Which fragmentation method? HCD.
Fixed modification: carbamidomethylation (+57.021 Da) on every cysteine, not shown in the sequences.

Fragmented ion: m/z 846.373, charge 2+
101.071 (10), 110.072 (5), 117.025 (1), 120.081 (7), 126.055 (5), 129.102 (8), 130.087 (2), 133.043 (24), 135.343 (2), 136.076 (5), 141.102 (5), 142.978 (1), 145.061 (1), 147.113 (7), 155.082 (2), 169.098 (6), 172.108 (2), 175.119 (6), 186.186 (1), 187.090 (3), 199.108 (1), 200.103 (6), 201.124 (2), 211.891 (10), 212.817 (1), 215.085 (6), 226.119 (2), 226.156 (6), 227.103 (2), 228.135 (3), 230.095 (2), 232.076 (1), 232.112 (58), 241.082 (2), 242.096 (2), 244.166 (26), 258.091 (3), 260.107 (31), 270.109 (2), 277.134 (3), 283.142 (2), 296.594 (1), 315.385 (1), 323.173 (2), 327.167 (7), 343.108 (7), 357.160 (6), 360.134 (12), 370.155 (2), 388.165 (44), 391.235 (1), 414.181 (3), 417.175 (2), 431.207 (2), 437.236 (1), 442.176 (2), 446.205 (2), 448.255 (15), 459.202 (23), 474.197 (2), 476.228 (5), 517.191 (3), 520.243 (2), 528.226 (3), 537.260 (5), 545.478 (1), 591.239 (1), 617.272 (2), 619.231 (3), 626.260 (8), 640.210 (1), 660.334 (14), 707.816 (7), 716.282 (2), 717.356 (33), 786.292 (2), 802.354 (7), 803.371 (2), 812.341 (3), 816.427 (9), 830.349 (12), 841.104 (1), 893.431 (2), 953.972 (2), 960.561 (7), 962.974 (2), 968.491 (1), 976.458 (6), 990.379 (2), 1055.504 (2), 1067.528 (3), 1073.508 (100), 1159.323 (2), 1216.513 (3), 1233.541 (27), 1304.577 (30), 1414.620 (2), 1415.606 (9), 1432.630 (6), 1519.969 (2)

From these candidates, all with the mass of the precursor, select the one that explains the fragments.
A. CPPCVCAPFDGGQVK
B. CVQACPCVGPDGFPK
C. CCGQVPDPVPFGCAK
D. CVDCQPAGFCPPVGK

Answer: B

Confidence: confident, 99%
Fragment annotation:
101.071 → immonium Q
120.081 → immonium F
129.102 → y1-H2O
130.087 → y1-NH3
133.043 → a1
147.113 → y1
155.082 → int. GP
172.108 → int. QA-CO
200.103 → int. QA
226.156 → y2-H2O
228.135 → int. VQ
230.095 → int. CP-CO
232.076 → int. AC
232.112 → a2
242.096 → b2-H2O
244.166 → y2
258.091 → int. CP
260.107 → b2
270.109 → int. GPD
357.160 → int. PCV
360.134 → int. QAC
370.155 → b3-H2O
388.165 → b3
391.235 → y3
414.181 → int. PCVG
417.175 → int. PDGF
431.207 → a4
442.176 → b4-NH3
448.255 → y4
459.202 → b4
517.191 → int. CPCV
537.260 → y10++
591.239 → a5
617.272 → y11++
619.231 → b5
626.260 → int. PCVGPD
660.334 → y6
707.816 → y13-H2O++
716.282 → b6
717.356 → y7
816.427 → y8
976.458 → y9
1055.504 → y10-H2O
1073.508 → y10
1216.513 → y11-NH3
1233.541 → y11
1304.577 → y12
1414.620 → y13-H2O
1415.606 → y13-NH3
1432.630 → y13